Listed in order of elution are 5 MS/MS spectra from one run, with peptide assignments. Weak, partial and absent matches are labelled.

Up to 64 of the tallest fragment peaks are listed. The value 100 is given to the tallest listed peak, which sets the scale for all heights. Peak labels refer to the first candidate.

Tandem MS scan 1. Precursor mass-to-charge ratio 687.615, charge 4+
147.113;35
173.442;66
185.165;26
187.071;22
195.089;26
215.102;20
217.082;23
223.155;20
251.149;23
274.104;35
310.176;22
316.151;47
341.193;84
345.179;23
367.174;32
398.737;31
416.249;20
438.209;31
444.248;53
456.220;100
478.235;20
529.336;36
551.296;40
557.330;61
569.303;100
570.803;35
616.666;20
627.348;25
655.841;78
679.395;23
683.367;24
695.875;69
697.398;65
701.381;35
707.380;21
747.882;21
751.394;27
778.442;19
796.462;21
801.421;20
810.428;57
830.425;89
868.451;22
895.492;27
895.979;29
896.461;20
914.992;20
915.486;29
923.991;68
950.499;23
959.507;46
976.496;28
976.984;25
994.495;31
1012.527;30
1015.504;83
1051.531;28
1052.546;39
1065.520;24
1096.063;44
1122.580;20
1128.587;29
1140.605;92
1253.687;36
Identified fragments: 147.113: y1+ +K, 341.193: y3+ +GH, 456.220: y4+ +N(deam), 569.303: y5+ +I, 697.398: y6+ +K, 796.462: y7+ +V, 398.737: y7++, 1140.605: y11+, 570.803: y11++, 1253.687: y12+ +I, 627.348: y12++, 695.875: y13++ +H, 810.428: y15++ +TQ, 923.991: y18++ +GGI, 959.507: y19++ +A, 1052.546: y21++ +GE, 1096.063: y22++ +S, 345.179: b3+ +KTD, 444.248: b4+ +V, 557.330: b5+ +I, 701.381: b7+ +SG, 830.425: b8+ +E, 1015.504: b11+ +AGG, 1128.587: b12+ +I, 747.882: b15++ +TQH, 868.451: b18++ +IGA, 976.496: b20++ +SE, 438.209: y4-H2O+, 1122.580: y11-H2O+, 751.394: y14-NH3++, 801.421: y15-H2O++, 914.992: y18-H2O++, 915.486: y18-NH3++, 950.499: y19-H2O++, 416.249: a4+, 529.336: a5+, 187.071: int(GE), 195.089: int(GH), 215.102: int(DV), 217.082: int(TD), 223.155: int(HI-CO), 251.149: int(HI), 274.104: int(SGE), 316.151: int(TDV), 367.174: int(TQH)
Call: KTDVISGEAGGITQHIGASEVKIN(deam)GHK
Estimated confidence: 0.99
Explained intensity: 77% | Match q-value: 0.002

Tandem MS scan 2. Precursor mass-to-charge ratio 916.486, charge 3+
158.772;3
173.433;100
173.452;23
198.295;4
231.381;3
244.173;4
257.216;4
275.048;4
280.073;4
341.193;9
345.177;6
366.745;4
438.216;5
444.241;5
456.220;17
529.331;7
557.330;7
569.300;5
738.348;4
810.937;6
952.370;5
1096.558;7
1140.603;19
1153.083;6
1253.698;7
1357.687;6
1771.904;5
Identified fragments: 341.193: y3+ +GHK, 456.220: y4+ +N(deam), 569.300: y5+ +I, 1140.603: y11+, 1253.698: y12+ +I, 345.177: b3+ +KTD, 444.241: b4+ +V, 557.330: b5+ +I, 1357.687: b14+, 529.331: a5+
Call: KTDVISGEAGGITQHIGASEVKIN(deam)GHK
Estimated confidence: 0.90
Explained intensity: 31% | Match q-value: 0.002

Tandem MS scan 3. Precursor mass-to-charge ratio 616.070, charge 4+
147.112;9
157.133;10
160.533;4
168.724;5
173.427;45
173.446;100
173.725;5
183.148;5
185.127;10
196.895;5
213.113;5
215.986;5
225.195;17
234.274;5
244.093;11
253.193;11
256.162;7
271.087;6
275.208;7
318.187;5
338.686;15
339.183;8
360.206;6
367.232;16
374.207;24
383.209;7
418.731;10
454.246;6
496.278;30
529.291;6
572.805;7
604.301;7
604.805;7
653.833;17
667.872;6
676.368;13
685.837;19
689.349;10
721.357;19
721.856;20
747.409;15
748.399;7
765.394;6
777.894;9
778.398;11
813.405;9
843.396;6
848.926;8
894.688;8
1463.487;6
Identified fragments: 147.112: y1+ +K, 275.208: y2+ +K, 604.301: y10++, 685.837: y11++ +Y, 721.357: y12++ +A, 777.894: y13++ +L, 813.405: y14++ +A, 848.926: y15++ +A, 253.193: b2+ +(+26)-II, 367.232: b3+ +N, 496.278: b4+ +E, 653.833: y11-CH4SO++, 689.349: y12-CH4SO++, 676.368: b6-H2O+, 747.409: b7-H2O+, 748.399: b7-NH3+, 225.195: a2+, 604.805: y10++ isotope, 721.856: y12++ isotope, 778.398: y13++ isotope
Call: (+26)-IINEPTAAALAYGM(ox)DKLDQEKK
Estimated confidence: 0.85
Explained intensity: 42% | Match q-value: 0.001

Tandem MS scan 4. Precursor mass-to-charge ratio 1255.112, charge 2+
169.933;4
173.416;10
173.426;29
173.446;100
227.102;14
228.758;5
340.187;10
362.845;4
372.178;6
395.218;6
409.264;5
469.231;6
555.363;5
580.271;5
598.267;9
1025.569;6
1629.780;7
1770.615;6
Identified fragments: 227.102: b2+ +(+26)-EA, 340.187: b3+ +L, 469.231: b4+ +E, 598.267: b5+ +E, 580.271: b5-H2O+
Call: (+26)-EALEELGLPYTINEGDGAFYGPK
Estimated confidence: 0.40

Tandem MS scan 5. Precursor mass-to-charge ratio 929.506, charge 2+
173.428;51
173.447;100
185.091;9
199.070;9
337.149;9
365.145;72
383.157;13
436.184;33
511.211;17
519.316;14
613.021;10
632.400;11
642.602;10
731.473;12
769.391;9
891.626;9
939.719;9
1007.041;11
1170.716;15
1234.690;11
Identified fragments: 519.316: y5+, 632.400: y6+ +I, 731.473: y7+ +V, 1234.690: y12+, 199.070: b2+ +(+26)-DG, 383.157: b4+ +PS, 511.211: b6+ +AG, 1170.716: y12-CH4SO+, 365.145: b4-H2O+, 436.184: b5-H2O+, 185.091: int(PS)
Call: (+26)-DGPSAGITM(ox)ALAVISALTK
Estimated confidence: 0.40

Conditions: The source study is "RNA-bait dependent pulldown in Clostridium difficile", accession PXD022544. Taxon: Clostridioides difficile 630. The sample: strain: 630; material: cell lysate; extract: RNA-bait pull-down eluate (streptavidin beads). The proteins had been digested by trypsin. Fragmentation by HCD; spectra measured on Orbitrap Fusion.